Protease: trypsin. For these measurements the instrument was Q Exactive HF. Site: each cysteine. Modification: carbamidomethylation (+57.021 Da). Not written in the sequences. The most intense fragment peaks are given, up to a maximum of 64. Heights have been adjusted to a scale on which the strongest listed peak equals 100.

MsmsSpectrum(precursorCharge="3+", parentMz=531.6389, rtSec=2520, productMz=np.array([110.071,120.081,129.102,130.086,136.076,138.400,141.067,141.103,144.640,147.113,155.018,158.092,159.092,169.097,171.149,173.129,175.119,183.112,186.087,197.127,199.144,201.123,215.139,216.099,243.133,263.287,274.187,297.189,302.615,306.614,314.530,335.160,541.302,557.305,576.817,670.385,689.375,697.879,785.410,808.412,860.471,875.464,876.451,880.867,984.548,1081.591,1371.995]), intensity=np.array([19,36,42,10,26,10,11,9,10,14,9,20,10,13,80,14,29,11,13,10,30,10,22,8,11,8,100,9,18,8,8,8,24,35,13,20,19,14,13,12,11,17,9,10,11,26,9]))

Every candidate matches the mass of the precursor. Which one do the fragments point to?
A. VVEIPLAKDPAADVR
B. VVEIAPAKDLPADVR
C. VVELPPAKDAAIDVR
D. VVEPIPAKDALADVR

It's B: VVEIAPAKDLPADVR. Per candidate, the matched b and y ions number 5 for A, 11 for B, 5 for C and 4 for D.

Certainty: 0.99
Labelled peaks: 141.103 = internal AP-CO | 158.092 = y1-NH3 | 169.097 = internal AP | 171.149 = a2 | 175.119 = y1 | 199.144 = b2 | 215.139 = internal EI-CO | 243.133 = internal EI | 274.187 = y2 | 297.189 = internal PAK | 541.302 = y10(2+) | 557.305 = y5 | 576.817 = y11(2+) | 670.385 = y6 | 689.375 = y13-NH3(2+) | 697.879 = y13(2+) | 785.410 = y7 | 984.548 = y9 | 1081.591 = y10